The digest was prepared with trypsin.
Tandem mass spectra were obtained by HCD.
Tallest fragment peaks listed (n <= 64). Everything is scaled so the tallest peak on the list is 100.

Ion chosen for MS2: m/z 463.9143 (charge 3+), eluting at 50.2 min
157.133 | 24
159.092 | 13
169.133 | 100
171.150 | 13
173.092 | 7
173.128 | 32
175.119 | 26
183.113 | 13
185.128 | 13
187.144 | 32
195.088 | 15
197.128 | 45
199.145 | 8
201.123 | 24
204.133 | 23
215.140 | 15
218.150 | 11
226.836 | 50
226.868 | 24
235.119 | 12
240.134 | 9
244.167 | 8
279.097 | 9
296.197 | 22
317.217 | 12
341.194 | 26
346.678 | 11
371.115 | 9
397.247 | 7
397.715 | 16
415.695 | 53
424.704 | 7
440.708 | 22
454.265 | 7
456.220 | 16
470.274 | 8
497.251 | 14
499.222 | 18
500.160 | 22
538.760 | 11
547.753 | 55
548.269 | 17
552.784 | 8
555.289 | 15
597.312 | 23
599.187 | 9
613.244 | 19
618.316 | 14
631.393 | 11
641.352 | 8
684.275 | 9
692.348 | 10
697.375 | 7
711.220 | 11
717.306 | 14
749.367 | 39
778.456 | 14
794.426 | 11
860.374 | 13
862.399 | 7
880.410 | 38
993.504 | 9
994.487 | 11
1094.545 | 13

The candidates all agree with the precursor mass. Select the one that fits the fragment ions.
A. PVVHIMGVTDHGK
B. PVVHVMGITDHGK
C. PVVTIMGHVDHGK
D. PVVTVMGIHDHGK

It is C, PVVTIMGHVDHGK. Ion types: b and y; matched: 7 for A, 7 for B, 16 for C and 10 for D.

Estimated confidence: very strong
What each peak is:
- y2, 204.133
- y3, 341.194
- y4, 456.220
- y5, 555.289
- y6, 692.348
- y6^2+, 346.678
- y7, 749.367
- y8, 880.410
- y8^2+, 440.708
- y9, 993.504
- y9^2+, 497.251
- y10, 1094.545
- y11^2+, 597.312
- b2, 197.128
- b3, 296.197
- b4, 397.247
- y8-18, 862.399
- a2, 169.133